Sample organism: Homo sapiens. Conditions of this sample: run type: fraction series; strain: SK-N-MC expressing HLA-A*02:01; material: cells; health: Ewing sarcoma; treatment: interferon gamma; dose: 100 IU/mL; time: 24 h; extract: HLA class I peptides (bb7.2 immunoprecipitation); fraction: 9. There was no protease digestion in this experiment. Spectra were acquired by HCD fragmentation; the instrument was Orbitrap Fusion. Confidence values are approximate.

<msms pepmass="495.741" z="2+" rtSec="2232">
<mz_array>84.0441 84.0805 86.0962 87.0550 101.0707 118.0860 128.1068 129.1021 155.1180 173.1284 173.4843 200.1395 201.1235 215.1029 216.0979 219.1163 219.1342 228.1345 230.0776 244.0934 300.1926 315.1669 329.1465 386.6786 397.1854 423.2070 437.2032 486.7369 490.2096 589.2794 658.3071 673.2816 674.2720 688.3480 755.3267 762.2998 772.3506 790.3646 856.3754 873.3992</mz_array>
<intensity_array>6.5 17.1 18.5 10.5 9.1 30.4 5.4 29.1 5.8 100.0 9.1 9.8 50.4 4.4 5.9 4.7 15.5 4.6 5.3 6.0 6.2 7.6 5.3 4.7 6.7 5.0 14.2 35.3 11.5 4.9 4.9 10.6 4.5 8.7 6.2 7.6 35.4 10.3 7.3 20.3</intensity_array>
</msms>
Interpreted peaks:
* 118.0860 = y1 +V
* 219.1342 = y2 +T
* 790.3646 = y7
* 201.1235 = b2 +TV
* 300.1926 = b3 +V
* 658.3071 = b6 +DNE
* 772.3506 = b7 +N
* 873.3992 = b8 +T
* 315.1669 = y3-H2O
* 673.2816 = y6-H2O
* 674.2720 = y6-NH3
* 755.3267 = b7-NH3
* 856.3754 = b8-NH3
* 173.1284 = a2
* 486.7369 = precursor-H2O 2+
* 215.1029 = int VD
* 216.0979 = int NT
* 230.0776 = int DN
* 244.0934 = int NE
* 329.1465 = int VDN
* 84.0441 = Imm-E-H2O
* 87.0550 = Imm-N
Plausible peptides:
- TVVDNENTV (0.99)
Modifications: none
Formula: C40H67N11O18
Theoretical neutral mass: 989.4666 Da
Cleavages seen: 5 of 8
Source protein: Pre-mRNA-processing factor 40 homolog A (PRPF40A, O75400)
Location: 324-332
Organism: Homo sapiens
Residues the ladder does not order: T1-V2, D4-E6